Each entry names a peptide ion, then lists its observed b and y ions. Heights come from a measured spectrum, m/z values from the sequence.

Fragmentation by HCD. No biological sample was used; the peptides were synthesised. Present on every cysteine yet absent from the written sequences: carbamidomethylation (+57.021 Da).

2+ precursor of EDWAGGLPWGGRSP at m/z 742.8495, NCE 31
116.071	4	y1
203.103	2	y2
245.077	6	b2
378.693	4	y7++
416.225	3	y4
431.156	9	b3
473.247	12	y5
502.193	4	b4
616.236	6	b6
659.326	7	y6
729.320	6	b7
756.379	100	y7
869.463	5	y8
926.484	11	y9
983.506	39	y10
1054.543	17	y11
1240.622	1	y12
1282.596	1	b12

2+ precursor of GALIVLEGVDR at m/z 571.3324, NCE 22
129.066	1	b2
175.119	3	y1
242.150	59	b3
290.146	7	y2
355.234	48	b4
389.214	5	y3
394.219	1	y7++
446.236	44	y4
450.761	11	y8++
454.302	39	b5
507.303	11	y9++
567.386	18	b6
575.278	43	y5
688.362	75	y6
696.429	14	b7
753.451	2	b8
787.431	100	y7
852.519	2	b9
900.515	22	y8
1013.599	2	y9

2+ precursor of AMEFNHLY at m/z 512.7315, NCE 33
182.081	49	y1
203.085	68	b2
295.165	12	y2
332.127	11	b3
432.224	47	y3
477.213	9	y7++
546.267	28	y4
693.336	44	y5
730.298	7	b6
822.378	100	y6
953.419	10	y7

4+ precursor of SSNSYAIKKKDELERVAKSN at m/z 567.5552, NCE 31
175.071	25	b2
289.114	3	b3
337.701	9	y6++
376.146	3	b4
402.222	2	y7++
430.233	2	y11+++
458.764	3	y8++
472.932	3	y12+++
515.630	5	y13+++
523.285	5	y9++
553.325	6	y14+++
577.004	23	y15+++
580.799	9	y10++
631.358	36	y16+++
644.846	12	y11++
660.369	60	y17+++
674.394	11	y6
698.383	100	y18+++
708.894	11	y12++
727.394	26	y19+++
772.941	11	y13++
797.410	3	b14++
803.437	7	y7
829.483	4	y14++
865.002	5	y15++
916.521	2	y8
946.534	3	y16++
1045.564	2	y9

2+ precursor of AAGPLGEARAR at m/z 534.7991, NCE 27
143.081	9	b2
175.119	29	y1
200.103	6	b3
246.156	8	y2
297.156	5	b4
330.183	5	y6++
402.257	3	y3
410.240	9	b5
435.251	49	y8++
447.743	2	b10++
463.762	100	y9++
467.261	4	b6
473.294	30	y4
499.281	28	y10++
596.304	13	b7
602.337	5	y5
659.358	19	y6
772.442	4	y7
823.442	6	b9
869.495	4	y8
894.479	15	b10
926.517	3	y9

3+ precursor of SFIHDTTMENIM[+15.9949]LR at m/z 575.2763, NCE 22
175.119	19	y1
235.108	11	b2
274.665	8	y4++
288.203	22	y2
331.686	19	y5++
435.238	89	y3
461.728	28	y7++
467.210	8	b8++
531.732	47	b9++
548.323	44	y4
588.753	42	b10++
662.365	100	y5
701.325	25	b6
745.361	22	y12++
791.408	78	y6
802.373	92	b7
922.448	11	y7
933.413	42	b8
1062.456	31	b9
1176.499	28	b10

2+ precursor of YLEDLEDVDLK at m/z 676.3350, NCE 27
147.113	4	y1
260.197	11	y2
277.155	45	b2
375.224	10	y3
406.197	7	b3
474.292	7	y4
521.224	8	b4
589.319	12	y5
594.803	4	y10++
634.308	2	b5
718.362	21	y6
763.351	1	b6
831.446	17	y7
878.378	1	b7
946.473	38	y8
1075.515	100	y9
1092.473	2	b9
1188.599	13	y10

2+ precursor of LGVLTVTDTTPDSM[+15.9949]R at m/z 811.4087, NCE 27
171.113	4	b2
175.119	2	y1
270.181	55	b3
322.154	1	y2
383.265	13	b4
409.186	11	y3
484.313	17	b5
520.222	1	y9++
524.213	2	y4
569.756	2	y10++
583.381	11	b6
620.280	2	y11++
621.266	46	y5
676.822	6	y12++
684.429	3	b7
722.314	18	y6
799.456	4	b8
823.361	25	y7
900.504	2	b9
938.388	33	y8
1001.551	2	b10
1039.436	100	y9
1138.505	39	y10
1239.552	46	y11
1352.636	8	y12

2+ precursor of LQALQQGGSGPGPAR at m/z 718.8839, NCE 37
175.119	10	y1
242.150	100	b2
313.187	88	b3
343.209	7	y3
400.230	4	y4
426.271	6	b4
497.283	15	y5
554.305	20	y6
641.337	10	y7
698.358	18	y8
755.379	81	y9
883.438	67	y10
1011.497	67	y11
1124.581	33	y12
1195.618	61	y13